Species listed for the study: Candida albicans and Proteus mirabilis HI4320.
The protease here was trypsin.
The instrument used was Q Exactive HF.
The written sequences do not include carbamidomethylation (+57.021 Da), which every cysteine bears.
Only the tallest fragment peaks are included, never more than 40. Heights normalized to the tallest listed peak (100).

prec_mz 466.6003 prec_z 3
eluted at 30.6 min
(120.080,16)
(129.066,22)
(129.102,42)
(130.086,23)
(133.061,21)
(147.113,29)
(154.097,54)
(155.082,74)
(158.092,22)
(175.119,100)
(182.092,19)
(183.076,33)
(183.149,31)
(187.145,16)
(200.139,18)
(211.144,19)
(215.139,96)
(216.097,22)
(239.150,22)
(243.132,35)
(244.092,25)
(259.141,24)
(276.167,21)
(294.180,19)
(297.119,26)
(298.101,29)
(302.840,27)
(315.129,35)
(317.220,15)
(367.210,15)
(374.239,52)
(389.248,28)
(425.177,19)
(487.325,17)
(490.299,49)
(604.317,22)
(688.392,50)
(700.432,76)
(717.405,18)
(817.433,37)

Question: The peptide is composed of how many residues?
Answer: Peptide length = 12 residues.

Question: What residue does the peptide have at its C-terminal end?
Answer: Arginine (R)

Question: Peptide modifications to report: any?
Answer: The answer is no.

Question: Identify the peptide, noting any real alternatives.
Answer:
#1 QADQVRPITITR, probability 0.99

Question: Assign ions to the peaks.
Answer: y1-17 158.092; y1 175.119; b2-18 182.092; b2-17 183.076; y2-17 259.141; y2 276.167; b3-18 297.119; b3-17 298.101; b3 315.129; y3 389.248; b4-18 425.177; y4 490.299; y6 700.432
Another precursor seems to contribute: LENSLGGIK, charge 2, m/z 465.77; its peaks: y1 147.113; b2 243.132; y3 317.220; y4 374.239; y5 487.325; y7 688.392